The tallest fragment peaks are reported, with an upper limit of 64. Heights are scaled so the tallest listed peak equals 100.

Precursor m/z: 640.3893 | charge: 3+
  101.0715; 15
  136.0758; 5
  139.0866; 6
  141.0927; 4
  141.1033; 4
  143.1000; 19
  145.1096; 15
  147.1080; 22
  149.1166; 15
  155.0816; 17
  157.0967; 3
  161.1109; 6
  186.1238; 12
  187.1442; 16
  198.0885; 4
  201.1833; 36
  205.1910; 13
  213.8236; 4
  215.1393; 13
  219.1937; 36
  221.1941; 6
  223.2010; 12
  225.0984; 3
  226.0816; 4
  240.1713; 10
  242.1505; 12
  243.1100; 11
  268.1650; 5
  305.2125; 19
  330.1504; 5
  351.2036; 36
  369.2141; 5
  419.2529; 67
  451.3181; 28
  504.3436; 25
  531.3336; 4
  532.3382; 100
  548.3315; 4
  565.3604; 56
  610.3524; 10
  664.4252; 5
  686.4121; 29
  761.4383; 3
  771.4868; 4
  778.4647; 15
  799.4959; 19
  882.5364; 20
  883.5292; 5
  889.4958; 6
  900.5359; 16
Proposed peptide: (+304.21)-NIPGITLQNVNK(+304.21) (0.99)
Chemical formula: C71[13C]14H147N23[15N]2O24
Calculated mass: 1918.1461 Da
Intensity explained: 64%
Cleavages seen: 9 of 11
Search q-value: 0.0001
Protein: Ribosomal protein L4 (A0A3Q1FI72)
Species: Acanthochromis polyacanthus
Peak identities: 101.0715 = imm(Q); 155.0816 = internal PG; 187.1442 = internal IT-CO; 215.1393 = internal IT; 242.1505 = internal LQ; 243.1100 = internal QN; 268.1650 = internal IPG; 305.2125 = tag ion; 369.2141 = internal PGIT; 419.2529 = b1; 451.3181 = y1; 504.3436 = a2; 532.3382 = b2; 548.3315 = y2-NH3; 565.3604 = y2; 610.3524 = internal PGITLQ; 664.4252 = y3; 686.4121 = b4; 761.4383 = y4-NH3; 778.4647 = y4; 799.4959 = b5; 882.5364 = b6-H2O; 883.5292 = b6-NH3; 889.4958 = y5-NH3; 900.5359 = b6

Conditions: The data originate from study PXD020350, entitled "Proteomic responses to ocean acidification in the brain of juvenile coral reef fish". Organism(s): Acanthochromis polyacanthus. Sample conditions: material: whole brain; time: juvenile, 5 weeks old; extract: protein, tryptic peptides, SCX fractionated; mixed channels: control and elevated CO2 (short-term, long-term, inter-generational) for sensitive and tolerant parental phenotypes. Protease for the digest: trypsin. Instrument | Q Exactive HF.